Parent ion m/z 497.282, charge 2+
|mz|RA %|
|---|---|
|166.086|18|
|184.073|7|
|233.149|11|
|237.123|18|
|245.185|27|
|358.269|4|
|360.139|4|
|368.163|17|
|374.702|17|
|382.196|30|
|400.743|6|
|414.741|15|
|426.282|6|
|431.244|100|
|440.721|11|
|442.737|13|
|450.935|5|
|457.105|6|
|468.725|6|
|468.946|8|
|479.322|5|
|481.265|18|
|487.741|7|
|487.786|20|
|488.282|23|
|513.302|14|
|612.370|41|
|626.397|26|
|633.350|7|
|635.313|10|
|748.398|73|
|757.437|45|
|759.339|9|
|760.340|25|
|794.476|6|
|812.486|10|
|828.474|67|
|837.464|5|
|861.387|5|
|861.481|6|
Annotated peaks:
y1: 166.09
y2: 237.12
y3: 368.16
b8^2: 414.74
b4: 426.28
b6: 626.40
b7: 757.44
b8: 828.47
y7: 837.46
Match: GVIRSLMAF [0.99]
Calculated mass: 992.5477 Da; Protein match: Splicing factor 3B subunit 3 (SF3B3, Q15393); Species: Homo sapiens; Order not shown by the fragments: G1-V2, I3-R4, S5-L6

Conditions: The biological source of the sample is Homo sapiens. Experimental condition: material: tumor tissue; clinical group: clear cell renal cell carcinoma; extract: HLA class I peptides (W6/32 immunoprecipitation). Sample preparation did not include digestion with a protease. Note that the data were acquired on LTQ Orbitrap with CID fragmentation.